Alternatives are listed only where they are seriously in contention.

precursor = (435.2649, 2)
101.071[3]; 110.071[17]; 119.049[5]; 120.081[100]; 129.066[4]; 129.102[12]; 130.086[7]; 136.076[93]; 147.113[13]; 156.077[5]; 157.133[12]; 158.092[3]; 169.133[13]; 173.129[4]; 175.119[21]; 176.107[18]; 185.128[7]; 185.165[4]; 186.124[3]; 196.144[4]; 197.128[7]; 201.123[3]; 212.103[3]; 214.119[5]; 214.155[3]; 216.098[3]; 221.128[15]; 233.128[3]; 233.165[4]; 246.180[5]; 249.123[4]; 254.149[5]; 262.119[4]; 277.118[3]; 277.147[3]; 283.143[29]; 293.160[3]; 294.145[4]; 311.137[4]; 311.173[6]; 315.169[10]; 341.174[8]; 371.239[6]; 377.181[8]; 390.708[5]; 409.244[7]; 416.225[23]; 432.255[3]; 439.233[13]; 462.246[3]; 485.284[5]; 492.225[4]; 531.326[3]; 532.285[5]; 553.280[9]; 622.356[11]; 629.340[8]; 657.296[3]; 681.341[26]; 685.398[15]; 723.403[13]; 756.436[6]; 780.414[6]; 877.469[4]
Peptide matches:
1) LASLNPVR, 0.90
Formula: C38H68N12O11
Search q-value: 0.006
Interpreted peaks:
m/z 157.133: a2
m/z 158.092: y1-NH3
m/z 175.119: y1
m/z 185.128: b2
m/z 254.149: b3-H2O
m/z 371.239: y3
m/z 485.284: y4
m/z 685.398: y6
m/z 756.436: y7

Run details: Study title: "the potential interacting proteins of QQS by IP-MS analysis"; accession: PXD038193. Sample from Arabidopsis thaliana. Recorded for this sample: material: anthers; time: flower stage 12-15; genotype: QQS overexpression (35S:QQS-Flag); extract: anti-FLAG immunoprecipitation. Digestion of the proteins employed trypsin. Spectra were recorded on LTQ using HCD fragmentation.